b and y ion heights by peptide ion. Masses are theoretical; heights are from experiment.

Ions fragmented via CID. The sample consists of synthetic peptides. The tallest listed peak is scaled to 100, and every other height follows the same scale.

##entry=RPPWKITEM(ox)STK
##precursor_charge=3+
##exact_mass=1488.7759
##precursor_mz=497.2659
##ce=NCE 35
m/z	Height	Ion
953.497	2	y8
825.402	40	y7
778.472	5	b6
712.318	100	y6
672.342	15	b11^2
667.345	32	y11^2
665.388	73	b5
621.819	5	b10^2
618.818	10	y10^2
611.271	27	y5
578.303	5	b9^2
570.292	2	y9^2
537.293	75	b4
504.785	2	b8^2
482.228	32	y4
477.252	15	y8^2
440.264	15	b7^2
413.205	18	y7^2
389.740	80	b6^2
356.663	5	y6^2
351.214	2	b3
335.193	2	y3
333.198	8	b5^2
254.161	18	b2

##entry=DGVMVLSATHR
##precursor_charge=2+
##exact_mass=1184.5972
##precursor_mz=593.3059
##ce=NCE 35
m/z	Height	Ion
1011.493	4	b10
914.488	29	y8
874.434	2	b9
783.447	43	y7
773.386	2	b8
702.349	5	b7
684.379	100	y6
615.317	8	b6
571.295	68	y5
535.792	35	y10^2
507.282	8	y9^2
506.250	1	b10^2
502.233	22	b5
484.263	25	y4
457.747	41	y8^2
413.226	14	y3
403.165	21	b4
392.227	3	y7^2
342.693	2	y6^2
312.178	6	y2
272.124	27	b3
175.119	2	y1

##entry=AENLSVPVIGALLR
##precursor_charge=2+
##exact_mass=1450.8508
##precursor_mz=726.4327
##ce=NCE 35
m/z	Height	Ion
1137.735	2	y11
1024.651	24	y10
980.541	1	b10
937.619	15	y9
923.520	2	b9
838.551	100	y8
642.430	3	y6
626.393	4	y12^2
614.314	19	b6
569.371	2	y11^2
529.346	7	y5
515.246	4	b5
472.324	2	y4
428.214	6	b4
401.287	2	y3
315.130	3	b3

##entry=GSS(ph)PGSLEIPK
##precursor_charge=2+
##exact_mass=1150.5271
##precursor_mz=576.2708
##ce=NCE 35
m/z	Height	Ion
1005.429	9	b10
908.376	55	b9
840.483	20	y8
795.292	5	b8
743.430	2	y7
686.408	3	y6
666.249	2	b7
599.376	7	y5
553.165	7	b6
547.760	100	y10^2
504.244	7	y9^2
486.292	13	y4
466.133	3	b5
420.745	20	y8^2
409.112	2	b4
372.219	2	y7^2
357.250	12	y3
343.708	1	y6^2
312.059	4	b3
300.192	2	y5^2
244.166	48	y2

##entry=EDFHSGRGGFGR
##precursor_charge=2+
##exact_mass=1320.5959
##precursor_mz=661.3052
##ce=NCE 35
m/z	Height	Ion
1147.492	2	b11
829.359	1	b7
596.784	7	y11^2
539.271	100	y10^2
493.252	4	y5
465.736	1	y9^2

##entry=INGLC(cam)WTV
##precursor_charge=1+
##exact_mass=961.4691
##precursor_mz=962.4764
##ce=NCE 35
m/z	Height	Ion
849.392	13	y7
845.397	100	b7
744.350	90	b6
735.349	21	y6
565.244	45	y4
558.270	40	b5
405.213	8	y3
398.240	3	b4
285.156	5	b3

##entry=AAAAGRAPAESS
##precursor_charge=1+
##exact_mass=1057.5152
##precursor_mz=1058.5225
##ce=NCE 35
m/z	Height	Ion
987.485	2	y11
953.480	22	b11
916.448	6	y10
866.448	100	b10
845.411	5	y9
774.374	5	y8
737.405	7	b9
717.353	2	y7
569.315	14	b7
561.251	7	y6
498.278	27	b6
490.214	9	y5

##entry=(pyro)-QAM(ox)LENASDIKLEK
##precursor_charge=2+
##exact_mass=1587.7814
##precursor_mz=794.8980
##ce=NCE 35
m/z	Height	Ion
1442.683	19	b13
1313.641	21	b12
1259.684	6	y11
1200.557	2	b11
1146.600	29	y10
1072.462	9	b10
1017.557	86	y9
959.378	11	b9
903.515	34	y8
844.351	10	b8
832.477	46	y7
757.319	100	b7
745.445	20	y6
739.382	7	y13^2
721.845	4	b13^2
703.863	9	y12^2
686.281	9	b6
657.324	2	b12^2
630.419	63	y5
600.782	2	b11^2
573.804	10	y10^2
572.238	25	b5
517.334	32	y4
509.282	4	y9^2
452.261	2	y8^2
443.196	14	b4
416.742	2	y7^2
389.239	27	y3
330.112	84	b3
276.155	7	y2

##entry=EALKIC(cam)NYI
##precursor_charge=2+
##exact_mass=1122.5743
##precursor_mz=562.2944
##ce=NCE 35
m/z	Height	Ion
992.487	13	b8
923.502	5	y7
829.424	9	b7
810.418	15	y6
715.381	5	b6
682.323	12	y5
569.239	5	y4
555.350	3	b5
496.747	100	b8^2
462.255	3	y7^2
442.266	5	b4
415.215	2	b7^2
409.208	7	y3
314.171	3	b3
295.165	13	y2
278.179	5	b5^2
201.087	3	b2

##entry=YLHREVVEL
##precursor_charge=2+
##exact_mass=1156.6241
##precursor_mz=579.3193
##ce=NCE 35
m/z	Height	Ion
1026.537	3	b8
897.494	27	b7
881.484	9	y7
798.426	17	b6
744.425	7	y6
699.357	2	b5
570.315	14	b4
513.772	100	b8^2
497.788	3	y8^2
449.251	15	b7^2
441.246	26	y7^2
414.214	4	b3
399.716	11	b6^2
360.213	3	y3
277.155	2	b2
261.145	3	y2

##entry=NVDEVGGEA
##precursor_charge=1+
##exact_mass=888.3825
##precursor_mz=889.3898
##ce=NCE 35
m/z	Height	Ion
800.342	100	b8
676.278	8	y7
671.299	8	b7
614.278	8	b6
561.251	3	y6
557.257	23	b5
458.188	7	b4
432.209	6	y5